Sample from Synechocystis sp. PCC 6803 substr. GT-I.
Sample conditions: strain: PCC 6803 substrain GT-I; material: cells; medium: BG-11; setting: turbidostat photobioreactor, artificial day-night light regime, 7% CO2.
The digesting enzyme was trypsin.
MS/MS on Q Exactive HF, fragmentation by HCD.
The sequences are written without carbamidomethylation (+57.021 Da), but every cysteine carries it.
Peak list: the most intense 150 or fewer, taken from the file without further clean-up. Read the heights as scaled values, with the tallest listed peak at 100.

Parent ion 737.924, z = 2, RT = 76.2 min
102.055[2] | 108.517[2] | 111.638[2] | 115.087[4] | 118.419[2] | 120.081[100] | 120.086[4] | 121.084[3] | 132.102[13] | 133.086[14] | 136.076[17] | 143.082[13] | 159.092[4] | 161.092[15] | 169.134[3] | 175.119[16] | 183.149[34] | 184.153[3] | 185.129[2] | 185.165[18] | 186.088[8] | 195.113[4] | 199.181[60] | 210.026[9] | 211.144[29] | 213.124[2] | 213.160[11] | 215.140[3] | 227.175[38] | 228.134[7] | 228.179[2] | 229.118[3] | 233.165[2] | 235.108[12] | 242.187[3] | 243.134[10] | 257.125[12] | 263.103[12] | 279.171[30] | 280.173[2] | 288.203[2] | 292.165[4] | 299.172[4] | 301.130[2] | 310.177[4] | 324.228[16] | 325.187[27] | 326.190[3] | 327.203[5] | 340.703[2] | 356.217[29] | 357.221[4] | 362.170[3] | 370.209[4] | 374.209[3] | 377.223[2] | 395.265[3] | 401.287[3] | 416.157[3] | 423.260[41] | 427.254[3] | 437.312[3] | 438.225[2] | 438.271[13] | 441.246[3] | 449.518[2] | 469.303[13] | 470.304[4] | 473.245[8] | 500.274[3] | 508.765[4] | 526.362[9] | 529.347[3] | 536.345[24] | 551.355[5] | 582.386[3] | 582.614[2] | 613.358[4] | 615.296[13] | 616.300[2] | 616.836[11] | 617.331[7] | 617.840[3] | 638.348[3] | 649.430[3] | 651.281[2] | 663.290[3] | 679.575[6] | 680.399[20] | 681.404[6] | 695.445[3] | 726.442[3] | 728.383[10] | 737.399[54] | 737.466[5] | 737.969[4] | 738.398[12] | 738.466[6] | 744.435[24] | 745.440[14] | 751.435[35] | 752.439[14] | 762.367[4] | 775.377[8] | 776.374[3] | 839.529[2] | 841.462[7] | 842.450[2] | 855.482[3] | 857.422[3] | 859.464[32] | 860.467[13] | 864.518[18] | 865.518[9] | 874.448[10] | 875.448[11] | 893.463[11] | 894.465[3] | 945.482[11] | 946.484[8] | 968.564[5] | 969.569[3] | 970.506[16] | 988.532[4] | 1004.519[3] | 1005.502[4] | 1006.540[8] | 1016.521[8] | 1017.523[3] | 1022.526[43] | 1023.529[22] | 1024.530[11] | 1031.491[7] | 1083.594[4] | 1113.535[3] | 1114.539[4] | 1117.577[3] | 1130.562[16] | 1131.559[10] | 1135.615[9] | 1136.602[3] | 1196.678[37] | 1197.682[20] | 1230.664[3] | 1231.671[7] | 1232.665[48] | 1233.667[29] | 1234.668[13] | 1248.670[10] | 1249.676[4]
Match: LLELLKEELDFI, 0.98
Modifications: none
Formula: C70H115N13O21
Intensity explained: 27%
Bond coverage: 8 of 11
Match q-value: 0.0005
From protein: Thioredoxin-like protein slr1139 (slr1139, P73263)
Observed mass: 1473.833 Da
Residues the ladder does not order: K6-E7, L9-D10
Annotation: 102.055 (Imm-E), 120.081 (Imm-F), 121.084 (Imm-F M+1), 132.102 (y1), 199.181 (a2), 227.175 (b2), 228.179 (b2 M+1), 279.171 (y2), 280.173 (y2 M+1), 356.217 (b3), 357.221 (b3 M+1), 438.225 (y7-H2O²⁺), 469.303 (b4), 470.304 (b4 M+1), 500.274 (int. LKEE), 582.386 (b5), 839.529 (b7), 875.448 (y7-H2O), 893.463 (y7), 894.465 (y7 M+1), 968.564 (b8), 969.569 (b8 M+1), 988.532 (y8-H2O), 1006.540 (y8), 1196.678 (b10), 1197.682 (b10 M+1), 1230.664 (y10-H2O), 1248.670 (y10), 1249.676 (y10 M+1)
Another precursor seems to contribute: LVNWDFVAANLAAA, 2+, precursor 737.89. Ions: 161.092 (y2), 213.160 (b2), 327.203 (b3), 775.377 (b6), 874.448 (b7), 945.482 (b8), 1016.521 (b9), 1130.562 (b10)